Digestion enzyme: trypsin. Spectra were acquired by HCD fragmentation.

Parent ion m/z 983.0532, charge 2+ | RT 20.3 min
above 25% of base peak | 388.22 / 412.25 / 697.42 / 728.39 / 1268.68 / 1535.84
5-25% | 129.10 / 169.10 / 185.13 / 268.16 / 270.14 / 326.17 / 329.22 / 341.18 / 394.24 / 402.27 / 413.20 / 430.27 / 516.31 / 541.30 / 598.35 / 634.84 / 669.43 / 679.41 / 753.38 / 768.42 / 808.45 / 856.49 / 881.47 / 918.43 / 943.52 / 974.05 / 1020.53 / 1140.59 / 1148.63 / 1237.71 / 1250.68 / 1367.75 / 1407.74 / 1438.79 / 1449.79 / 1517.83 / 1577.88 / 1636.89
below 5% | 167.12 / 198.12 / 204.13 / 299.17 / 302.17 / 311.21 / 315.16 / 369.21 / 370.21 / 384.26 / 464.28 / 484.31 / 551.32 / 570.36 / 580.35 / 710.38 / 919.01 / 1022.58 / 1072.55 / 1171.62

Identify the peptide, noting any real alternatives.
KSLTPAVPVESKPDKPSGK (prob. 0.99)

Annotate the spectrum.
129.10 = y1-H2O+ | 169.10 = internal PA | 198.12 = b2-H2O+ | 204.13 = y2+ | 268.16 = internal PAV | 270.14 = internal TPA | 302.17 = internal SLT | 311.21 = b3-H2O+ | 326.17 = internal PVE | 329.22 = b3+ | 341.18 = internal KPD | 369.21 = internal TPAV | 370.21 = y4-H2O+ | 388.22 = y4+ | 402.27 = a4+ | 412.25 = b4-H2O+ | 413.20 = internal PVES | 430.27 = b4+ | 464.28 = internal PAVPV | 516.31 = y5+ | 541.30 = internal PVESK | 570.36 = a6+ | 580.35 = b6-H2O+ | 598.35 = b6+ | 634.84 = y12++ | 669.43 = a7+ | 679.41 = b7-H2O+ | 697.42 = b7+ | 710.38 = y7-H2O+ | 728.39 = y7+ | 768.42 = y15++ | 856.49 = y8+ | 919.01 = y18++ | 943.52 = y9+ | 974.05 = prec-H2O++ | 1022.58 = b10+ | 1072.55 = y10+ | 1171.62 = y11+ | 1237.71 = b12+ | 1250.68 = y12-H2O+ | 1268.68 = y12+ | 1367.75 = y13+ | 1438.79 = y14+ | 1449.79 = b14+ | 1517.83 = y15-H2O+ | 1535.84 = y15+ | 1577.88 = b15+ | 1636.89 = y16+

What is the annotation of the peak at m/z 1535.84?
Ion y15+ is the peak at m/z 1535.84: the last 15 residues (PAVPVESKPDKPSGK), charge 1+.

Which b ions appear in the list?
b3, b4, b6, b7, b10, b12, b14 and b15.

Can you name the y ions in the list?
y2, y4, y5, y7, y8, y9, y10, y11, y12, y13, y14, y15, y16 and y18.

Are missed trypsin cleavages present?
Yes; the enzyme missed 1, after K1.